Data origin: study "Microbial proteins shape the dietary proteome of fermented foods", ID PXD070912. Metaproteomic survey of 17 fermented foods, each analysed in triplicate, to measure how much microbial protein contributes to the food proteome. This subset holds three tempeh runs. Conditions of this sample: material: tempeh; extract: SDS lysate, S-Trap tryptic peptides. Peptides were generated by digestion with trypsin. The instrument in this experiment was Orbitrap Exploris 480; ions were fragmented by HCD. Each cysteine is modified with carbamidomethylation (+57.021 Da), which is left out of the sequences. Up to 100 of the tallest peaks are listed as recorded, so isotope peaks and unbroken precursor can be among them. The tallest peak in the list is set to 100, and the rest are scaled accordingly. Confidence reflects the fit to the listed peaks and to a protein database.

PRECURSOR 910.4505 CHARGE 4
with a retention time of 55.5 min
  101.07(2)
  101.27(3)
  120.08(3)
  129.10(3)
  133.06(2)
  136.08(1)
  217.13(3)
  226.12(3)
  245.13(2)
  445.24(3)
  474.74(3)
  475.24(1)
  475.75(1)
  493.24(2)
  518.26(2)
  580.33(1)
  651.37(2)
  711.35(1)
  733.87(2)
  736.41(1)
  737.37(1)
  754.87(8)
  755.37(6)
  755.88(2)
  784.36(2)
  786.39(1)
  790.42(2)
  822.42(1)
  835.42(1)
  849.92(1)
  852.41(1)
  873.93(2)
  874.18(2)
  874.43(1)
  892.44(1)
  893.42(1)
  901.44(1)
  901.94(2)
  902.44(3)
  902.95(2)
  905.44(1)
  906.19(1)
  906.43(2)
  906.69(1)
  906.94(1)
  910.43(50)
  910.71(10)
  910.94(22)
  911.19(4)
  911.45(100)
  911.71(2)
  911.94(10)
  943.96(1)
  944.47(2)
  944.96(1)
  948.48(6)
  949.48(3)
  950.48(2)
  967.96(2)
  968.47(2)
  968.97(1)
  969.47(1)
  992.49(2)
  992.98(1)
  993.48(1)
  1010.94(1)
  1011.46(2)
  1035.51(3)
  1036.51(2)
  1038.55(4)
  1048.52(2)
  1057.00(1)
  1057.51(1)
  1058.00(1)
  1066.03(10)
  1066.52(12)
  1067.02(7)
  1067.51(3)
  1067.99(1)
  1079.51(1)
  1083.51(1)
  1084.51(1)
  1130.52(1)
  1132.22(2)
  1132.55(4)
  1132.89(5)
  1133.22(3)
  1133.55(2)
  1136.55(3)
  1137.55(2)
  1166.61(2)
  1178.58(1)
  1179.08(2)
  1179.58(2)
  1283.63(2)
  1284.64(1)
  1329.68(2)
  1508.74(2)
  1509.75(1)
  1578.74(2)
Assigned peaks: 445.24 (y4) | 736.41 (y6) | 948.48 (y8) | 474.74 (y8^2+) | 1035.51 (y9) | 518.26 (y9^2+) | 1136.55 (y10) | 1283.63 (y11) | 1508.74 (y13) | 754.87 (y13^2+) | 1132.22 (y30^3+) | 245.13 (b2) | 1083.51 (b9) | 967.96 (b17^2+) | 1066.03 (b19^2+) | 1178.58 (b21^2+) | 968.47 (b26^3+) | 129.10 (y1-18) | 1057.00 (b19-18^2+) | 217.13 (a2) | 906.19 (prec-17^4+) | 101.07 (imm. Q) | 120.08 (imm. F) | 136.08 (imm. Y) | 475.24 (y8^2+ isotope) | 475.75 (y8^2+ 2nd isotope) | 755.37 (y13^2+ isotope) | 755.88 (y13^2+ 2nd isotope) | 906.43 (prec-17^4+ isotope) | 906.69 (prec-17^4+ 2nd isotope) | 906.94 (prec-17^4+ 3rd isotope) | 949.48 (y8 isotope) | 950.48 (y8 2nd isotope) | 1036.51 (y9 isotope) | 1057.51 (b19-18^2+ isotope) | 1084.51 (b9 isotope) | 1132.55 (y30^3+ isotope) | 1132.89 (y30^3+ 2nd isotope) | 1133.22 (y30^3+ 3rd isotope) | 1137.55 (y10 isotope) | 1179.08 (b21^2+ isotope) | 1179.58 (b21^2+ 2nd isotope) | 1284.64 (y11 isotope) | 1509.75 (y13 isotope)
Interpretation: FPPQQQQTQPGKEHAMTPVPQFTSPDYKPSNK [very likely]
Mods: none | Molecular formula: C162H244N44O50S | Calculated mass: 3637.7624 Da | Mass error: +2.9 ppm | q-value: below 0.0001 | Observed mass: 3637.773 Da